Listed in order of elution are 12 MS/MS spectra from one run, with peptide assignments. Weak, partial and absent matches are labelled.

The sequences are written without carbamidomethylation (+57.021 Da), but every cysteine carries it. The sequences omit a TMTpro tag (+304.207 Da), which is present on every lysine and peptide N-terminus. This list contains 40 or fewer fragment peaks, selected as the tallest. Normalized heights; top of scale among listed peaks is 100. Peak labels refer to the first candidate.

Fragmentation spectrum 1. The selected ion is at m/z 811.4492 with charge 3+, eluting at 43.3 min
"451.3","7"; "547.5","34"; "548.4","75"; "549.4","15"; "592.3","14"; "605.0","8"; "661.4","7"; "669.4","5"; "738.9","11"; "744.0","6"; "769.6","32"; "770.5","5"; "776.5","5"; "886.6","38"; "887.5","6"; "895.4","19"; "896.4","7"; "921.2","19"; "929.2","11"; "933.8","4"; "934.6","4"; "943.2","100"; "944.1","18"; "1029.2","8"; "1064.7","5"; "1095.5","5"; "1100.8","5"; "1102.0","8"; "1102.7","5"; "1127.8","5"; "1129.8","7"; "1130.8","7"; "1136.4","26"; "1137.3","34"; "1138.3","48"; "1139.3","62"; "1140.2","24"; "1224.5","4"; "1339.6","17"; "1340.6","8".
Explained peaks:
451.3: y1
548.4: y2
547.5: y4^2+
605.0: y5^2+
669.4: y6^2+
769.6: y8^2+
921.2: y11^2+
1029.2: y13^2+
592.3: b3
895.4: b6
1095.5: b8
1224.5: b9
1339.6: b10
886.6: b11^2+
943.2: b12^2+
549.4: y2 iso1
896.4: b6 iso1
1340.6: b10 iso1
Best match: ATDSTDAEEDKIPK 99%
Backbone bonds with an ion: 9 of 13
Taxon: Homo sapiens
Residues whose order the peaks leave open: T2-D3, S4-D6, A7-E8

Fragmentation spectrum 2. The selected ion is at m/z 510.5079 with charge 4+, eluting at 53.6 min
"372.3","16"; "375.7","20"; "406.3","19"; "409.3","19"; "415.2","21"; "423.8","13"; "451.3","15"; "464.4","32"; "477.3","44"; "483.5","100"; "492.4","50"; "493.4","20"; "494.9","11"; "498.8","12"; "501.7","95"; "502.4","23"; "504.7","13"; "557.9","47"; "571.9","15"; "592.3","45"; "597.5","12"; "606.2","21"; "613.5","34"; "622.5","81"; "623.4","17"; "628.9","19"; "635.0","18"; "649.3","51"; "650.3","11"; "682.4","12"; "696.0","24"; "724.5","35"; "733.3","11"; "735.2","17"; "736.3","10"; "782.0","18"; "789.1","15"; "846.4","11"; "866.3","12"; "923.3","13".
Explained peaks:
733.3: y7
846.4: y8
423.8: y8^2+
492.4: y9^2+
557.9: y10^2+
622.5: y11^2+
696.0: y12^2+
464.4: y12^3+
724.5: y13^2+
483.5: y13^3+
782.0: y14^2+
406.3: b1
477.3: b2
592.3: b3
649.3: b4
597.5: b8^2+
682.4: b10^2+
789.1: b12^2+
628.9: b15^3+
650.3: b4 iso1
Best match: TADGFEMHIGVNHLGH 99%
Backbone bonds with an ion: 12 of 15
Taxon: Homo sapiens
Residues whose order the peaks leave open: V11-N12, H13-G15

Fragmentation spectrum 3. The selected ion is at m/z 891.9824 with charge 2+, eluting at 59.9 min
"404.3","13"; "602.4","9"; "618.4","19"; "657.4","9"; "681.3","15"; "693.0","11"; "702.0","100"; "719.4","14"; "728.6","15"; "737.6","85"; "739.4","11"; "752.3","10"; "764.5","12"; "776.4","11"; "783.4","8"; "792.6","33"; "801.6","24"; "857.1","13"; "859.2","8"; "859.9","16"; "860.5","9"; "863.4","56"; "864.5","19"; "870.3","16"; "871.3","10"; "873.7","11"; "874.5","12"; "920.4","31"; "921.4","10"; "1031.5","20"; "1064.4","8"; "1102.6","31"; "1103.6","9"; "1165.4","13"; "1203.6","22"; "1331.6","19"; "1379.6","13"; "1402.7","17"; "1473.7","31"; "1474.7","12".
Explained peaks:
681.3: y6
752.3: y7
920.4: y9
1064.4: y11
1165.4: y12
1379.6: y14
404.3: b1
618.4: b3
719.4: b4
776.4: b5
863.4: b6
1031.5: b8
1102.6: b9
1203.6: b10
1331.6: b11
1402.7: b12
1473.7: b13
864.5: b6 iso1
921.4: y9 iso1
1103.6: b9 iso1
1474.7: b13 iso1
Best match: VTITGSPAATQAAQY 99%
Backbone bonds with an ion: 11 of 14
Taxon: Homo sapiens
Residues whose order the peaks leave open: T2-I3, P7-A8, Q14-Y15

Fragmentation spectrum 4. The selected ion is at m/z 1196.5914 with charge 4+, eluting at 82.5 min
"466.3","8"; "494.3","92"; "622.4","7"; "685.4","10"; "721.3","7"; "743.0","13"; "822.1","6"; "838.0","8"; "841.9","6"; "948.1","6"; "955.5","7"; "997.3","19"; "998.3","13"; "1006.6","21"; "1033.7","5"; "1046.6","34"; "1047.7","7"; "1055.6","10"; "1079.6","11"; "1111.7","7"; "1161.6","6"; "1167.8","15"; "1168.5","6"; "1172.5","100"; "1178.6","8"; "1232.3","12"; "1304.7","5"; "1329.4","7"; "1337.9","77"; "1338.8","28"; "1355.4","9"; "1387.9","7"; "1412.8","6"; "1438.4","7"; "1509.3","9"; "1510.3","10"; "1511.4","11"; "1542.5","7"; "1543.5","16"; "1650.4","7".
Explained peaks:
1046.6: y3
1304.7: y5
838.0: y8^2+
1232.3: y15^2+
822.1: y15^3+
1337.9: y17^2+
1650.4: y22^2+
1355.4: y26^3+
721.3: b4
685.4: b7^2+
743.0: b8^2+
955.5: b11^2+
841.9: b10-H3PO4^2+
1172.5: precursor-H3PO4^4+
1047.7: y3 iso1
Best match: GDEDTKDDS(+79.97)EETVPNPFSQLTDQELEEYKK 80%

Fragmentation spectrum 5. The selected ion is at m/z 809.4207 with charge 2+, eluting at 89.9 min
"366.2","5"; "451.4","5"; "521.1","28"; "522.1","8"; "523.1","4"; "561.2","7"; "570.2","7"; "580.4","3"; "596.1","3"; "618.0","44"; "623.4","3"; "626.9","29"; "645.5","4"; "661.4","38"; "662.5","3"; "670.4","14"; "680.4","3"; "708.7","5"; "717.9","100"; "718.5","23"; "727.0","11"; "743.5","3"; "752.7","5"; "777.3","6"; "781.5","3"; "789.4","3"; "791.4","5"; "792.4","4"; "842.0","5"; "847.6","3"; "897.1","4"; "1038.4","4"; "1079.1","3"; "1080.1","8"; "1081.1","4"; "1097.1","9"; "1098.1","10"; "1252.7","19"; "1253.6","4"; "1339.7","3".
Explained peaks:
366.2: y3
580.4: y5
680.4: b3
781.5: b4
1038.4: b6
1252.7: b8
1339.7: b9
1253.6: b8 iso1
Best match: DPYTEQTISLF 90%
Backbone bonds with an ion: 5 of 10
Taxon: Homo sapiens
Residues whose order the peaks leave open: D1-Y3, E5-Q6, T7-I8, L10-F11

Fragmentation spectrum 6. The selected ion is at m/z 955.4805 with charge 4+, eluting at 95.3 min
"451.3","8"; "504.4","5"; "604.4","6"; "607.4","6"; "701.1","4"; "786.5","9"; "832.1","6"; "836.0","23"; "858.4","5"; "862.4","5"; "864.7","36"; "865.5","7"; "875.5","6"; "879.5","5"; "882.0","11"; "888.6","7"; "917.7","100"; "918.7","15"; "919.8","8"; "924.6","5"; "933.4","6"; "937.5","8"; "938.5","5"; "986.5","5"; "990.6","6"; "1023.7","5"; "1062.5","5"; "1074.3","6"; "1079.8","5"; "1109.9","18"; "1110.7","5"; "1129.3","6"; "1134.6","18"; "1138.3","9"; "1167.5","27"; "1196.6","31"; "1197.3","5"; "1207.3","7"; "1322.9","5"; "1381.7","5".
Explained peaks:
604.4: y5
862.4: y7
933.4: y8
1062.5: y9
836.0: b9^2+
917.7: b10^2+
1023.7: b12^2+
1109.9: b14^2+
1138.3: b15^2+
1129.3: b15-H2O^2+
Best match: KSDLFQDDLYPDTAGPEAALEAEEWVSGR via the M+1 peak 70% / KSDLFQ(+0.98)DDLYPDTAGPEAALEAEEWVSGR 5%

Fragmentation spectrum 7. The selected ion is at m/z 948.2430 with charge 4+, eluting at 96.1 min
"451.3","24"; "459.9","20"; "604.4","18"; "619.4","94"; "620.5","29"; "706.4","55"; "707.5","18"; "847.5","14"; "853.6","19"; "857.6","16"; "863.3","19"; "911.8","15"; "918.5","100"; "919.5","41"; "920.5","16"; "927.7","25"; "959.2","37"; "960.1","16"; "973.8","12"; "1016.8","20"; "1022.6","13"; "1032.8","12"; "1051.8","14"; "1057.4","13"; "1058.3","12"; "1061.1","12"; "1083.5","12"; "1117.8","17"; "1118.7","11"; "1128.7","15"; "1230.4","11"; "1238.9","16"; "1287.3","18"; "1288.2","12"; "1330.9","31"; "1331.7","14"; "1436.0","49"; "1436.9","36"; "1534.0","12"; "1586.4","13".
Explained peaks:
451.3: y1
619.4: y3
706.4: y4
853.6: y5
863.3: y13^2+
927.7: y14^2+
1287.3: y20^2+
1330.9: y21^2+
1436.0: y23^2+
604.4: b3
847.5: b5
918.5: b6
459.9: b6^2+
1128.7: b8
911.8: b14^2+
1032.8: b16^2+
1061.1: b17^2+
1117.8: b18^2+
1238.9: b20^2+
959.2: b15-H2O^2+
620.5: y3 iso1
707.5: y4 iso1
919.5: b6 iso1
Best match: SLVQDAPLSDCTETIEGLELTEQTFSPAK via the M+2 peak 90%
Backbone bonds with an ion: 15 of 28
Taxon: Homo sapiens
Residues whose order the peaks leave open: S1-V3, Q4-D5, P7-L8, D10-T14, E19-L20, T21-T24, P27-A28

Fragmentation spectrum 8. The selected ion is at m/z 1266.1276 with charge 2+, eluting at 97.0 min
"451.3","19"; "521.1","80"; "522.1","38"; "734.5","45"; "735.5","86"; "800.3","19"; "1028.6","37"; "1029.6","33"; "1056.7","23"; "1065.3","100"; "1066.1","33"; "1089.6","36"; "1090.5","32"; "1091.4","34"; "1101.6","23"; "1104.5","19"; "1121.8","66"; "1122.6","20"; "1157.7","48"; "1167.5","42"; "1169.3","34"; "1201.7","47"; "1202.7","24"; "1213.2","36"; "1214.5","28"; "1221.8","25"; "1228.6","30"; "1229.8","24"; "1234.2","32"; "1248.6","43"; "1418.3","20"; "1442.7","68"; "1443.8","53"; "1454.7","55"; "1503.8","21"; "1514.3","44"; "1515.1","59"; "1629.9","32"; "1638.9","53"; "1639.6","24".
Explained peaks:
1089.6: y11
1503.8: y15
1028.6: b7
1228.6: b9
1442.7: b11
734.5: b5-H2O
1229.8: b9 iso1
1443.8: b11 iso1
Best match: ATFAGLYSLDVGEEGDQAIAEA 60%

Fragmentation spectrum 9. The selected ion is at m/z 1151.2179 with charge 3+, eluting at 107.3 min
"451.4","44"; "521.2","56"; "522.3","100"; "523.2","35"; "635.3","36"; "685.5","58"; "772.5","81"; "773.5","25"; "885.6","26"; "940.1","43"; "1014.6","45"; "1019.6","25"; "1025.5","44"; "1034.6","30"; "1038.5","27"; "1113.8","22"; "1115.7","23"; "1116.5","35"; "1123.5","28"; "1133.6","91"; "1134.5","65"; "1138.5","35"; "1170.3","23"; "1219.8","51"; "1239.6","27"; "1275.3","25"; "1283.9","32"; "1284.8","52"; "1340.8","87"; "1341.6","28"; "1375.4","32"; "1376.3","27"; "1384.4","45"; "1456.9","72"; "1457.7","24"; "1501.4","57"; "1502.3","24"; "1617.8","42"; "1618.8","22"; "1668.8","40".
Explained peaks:
451.4: y1
522.3: y2
685.5: y3
772.5: y4
885.6: y5
1014.6: y6
1113.8: y7
1025.5: b6
1138.5: b7
1239.6: b8
1617.8: b11
940.1: b13^2+
1170.3: b17^2+
1219.8: b18^2+
1283.9: b19^2+
1340.8: b20^2+
1384.4: b21^2+
1501.4: b23^2+
1275.3: b19-H2O^2+
1375.4: b21-H2O^2+
1456.9: b22-H2O^2+
523.2: y2 iso1
773.5: y4 iso1
1618.8: b11 iso1
Best match: FDEN(+0.98)DVITCFANFESDEVELSYAK 80%

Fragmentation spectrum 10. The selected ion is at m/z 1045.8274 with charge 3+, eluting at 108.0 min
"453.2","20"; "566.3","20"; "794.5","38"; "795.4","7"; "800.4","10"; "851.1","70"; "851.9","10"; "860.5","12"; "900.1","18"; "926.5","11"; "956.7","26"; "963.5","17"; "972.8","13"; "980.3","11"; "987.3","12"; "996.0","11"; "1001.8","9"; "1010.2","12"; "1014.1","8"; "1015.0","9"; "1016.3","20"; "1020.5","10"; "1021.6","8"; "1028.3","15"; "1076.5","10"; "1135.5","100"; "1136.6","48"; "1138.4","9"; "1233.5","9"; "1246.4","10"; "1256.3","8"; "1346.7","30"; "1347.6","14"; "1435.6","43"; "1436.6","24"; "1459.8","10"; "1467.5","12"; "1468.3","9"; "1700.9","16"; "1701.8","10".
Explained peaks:
860.5: y9
1076.5: y11
1435.6: y14
566.3: b2
800.4: b4
963.5: b5
1020.5: b6
1135.5: b7
794.5: b11^2+
1700.9: b12
851.1: b12^2+
1138.4: b17^2+
1467.5: b24^2+
1136.6: b7 iso1
1436.6: y14 iso1
1701.8: b12 iso1
Best match: FNSFYGDPPEELPDFSEDPTSSGLLA 90%
Backbone bonds with an ion: 10 of 25
Taxon: Homo sapiens
Residues whose order the peaks leave open: F1-N2, S3-F4, P8-E11, P13-F15, S16-E17, D18-L24, L25-A26

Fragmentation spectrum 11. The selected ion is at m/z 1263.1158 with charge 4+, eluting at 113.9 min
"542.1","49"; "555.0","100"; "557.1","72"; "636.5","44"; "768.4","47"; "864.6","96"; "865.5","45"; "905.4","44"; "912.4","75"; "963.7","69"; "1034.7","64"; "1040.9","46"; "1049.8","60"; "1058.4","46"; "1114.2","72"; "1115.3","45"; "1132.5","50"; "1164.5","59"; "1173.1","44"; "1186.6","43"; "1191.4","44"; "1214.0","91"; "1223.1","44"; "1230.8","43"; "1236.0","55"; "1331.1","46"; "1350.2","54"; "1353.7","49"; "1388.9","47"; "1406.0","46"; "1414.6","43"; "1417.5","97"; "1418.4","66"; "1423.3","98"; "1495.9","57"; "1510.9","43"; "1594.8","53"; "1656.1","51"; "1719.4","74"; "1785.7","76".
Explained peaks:
636.5: y3
864.6: y5
1034.7: y7
963.7: b12^2+
1049.8: b14^2+
1114.2: b15^2+
1417.5: b20^2+
1719.4: b25^2+
865.5: y5 iso1
Best match: TSKPDEAETNMLTAEMDNFVCDTVEMSTEEGIIDANK via the M+1 peak 60%

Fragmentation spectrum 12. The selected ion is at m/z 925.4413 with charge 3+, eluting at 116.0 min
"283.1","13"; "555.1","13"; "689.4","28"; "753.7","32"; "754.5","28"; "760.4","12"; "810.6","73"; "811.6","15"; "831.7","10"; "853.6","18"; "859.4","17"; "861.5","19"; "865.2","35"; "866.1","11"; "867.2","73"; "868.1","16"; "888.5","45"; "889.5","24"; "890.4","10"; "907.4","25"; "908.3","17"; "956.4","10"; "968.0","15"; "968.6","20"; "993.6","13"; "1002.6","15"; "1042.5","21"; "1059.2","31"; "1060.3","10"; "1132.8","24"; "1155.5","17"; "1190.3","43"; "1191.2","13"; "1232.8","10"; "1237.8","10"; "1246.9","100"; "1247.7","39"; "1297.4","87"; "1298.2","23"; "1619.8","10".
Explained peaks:
283.1: y2
1042.5: y9
1155.5: y10
888.5: b4
689.4: b8^2+
1619.8: b10
810.6: b10^2+
867.2: b11^2+
968.0: b13^2+
1132.8: b16^2+
1190.3: b17^2+
1246.9: b18^2+
1297.4: b19^2+
1002.6: b14-H2O^2+
1059.2: b15-H2O^2+
1237.8: b18-H2O^2+
753.7: y6 or b9^2+
889.5: b4 iso1
Best match: FYCLPDNYEIIDSSLEDITY 90%
Backbone bonds with an ion: 9 of 19
Taxon: Homo sapiens
Residues whose order the peaks leave open: F1-L4, P5-Y8, E9-I10, D12-S13, S14-E16

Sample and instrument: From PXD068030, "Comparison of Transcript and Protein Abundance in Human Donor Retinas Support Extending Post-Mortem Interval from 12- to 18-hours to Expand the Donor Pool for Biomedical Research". The sample comes from Homo sapiens. Conditions of this sample: material: retina (macular punch inferior to fovea); mixed in multiplex: post-mortem interval 12 h and 18 h, 7 donors; fraction: high pH fraction 22% acetonitrile. Cleavage enzyme: trypsin. Acquisition: CID on Orbitrap Eclipse. Expect fragment mass errors of up to 0.5 m/z.